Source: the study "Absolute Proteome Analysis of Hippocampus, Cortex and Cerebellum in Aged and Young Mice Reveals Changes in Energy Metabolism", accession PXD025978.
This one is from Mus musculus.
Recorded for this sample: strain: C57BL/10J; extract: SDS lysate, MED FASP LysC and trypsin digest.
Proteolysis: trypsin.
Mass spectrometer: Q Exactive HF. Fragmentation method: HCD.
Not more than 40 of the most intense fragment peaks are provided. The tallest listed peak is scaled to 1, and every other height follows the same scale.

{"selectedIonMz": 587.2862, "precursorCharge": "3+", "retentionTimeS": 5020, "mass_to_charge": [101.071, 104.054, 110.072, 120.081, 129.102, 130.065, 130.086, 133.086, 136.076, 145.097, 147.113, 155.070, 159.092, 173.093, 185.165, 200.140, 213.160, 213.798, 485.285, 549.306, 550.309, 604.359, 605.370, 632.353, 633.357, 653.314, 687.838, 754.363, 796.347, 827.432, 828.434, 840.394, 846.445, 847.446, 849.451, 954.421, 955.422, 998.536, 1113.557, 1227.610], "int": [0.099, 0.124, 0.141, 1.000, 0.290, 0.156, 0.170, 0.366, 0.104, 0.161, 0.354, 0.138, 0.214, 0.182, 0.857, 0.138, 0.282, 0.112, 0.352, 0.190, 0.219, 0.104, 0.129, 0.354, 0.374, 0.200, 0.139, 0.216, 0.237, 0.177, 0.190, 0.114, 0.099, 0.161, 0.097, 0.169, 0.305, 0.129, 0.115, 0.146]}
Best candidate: EYRICMPLTVDEYK
Certainty: probable, 90%
Molecular formula: C78H122N18O24S2
Calculated mass: 1758.8321 Da
Backbone bonds with an ion: 4 of 13
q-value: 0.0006
Source protein: Cytoplasmic phosphatidylinositol transfer protein 1 (Pitpnc1, Q8K4R4)
Organism: Mus musculus
Ions assigned:
  147.113 y1
  653.314 y5
  754.363 y6
  796.347 b6
  129.102 y1-H2O
  130.086 y1-NH3
  849.451 y7-H2O
  104.054 M immonium
  136.076 Y immonium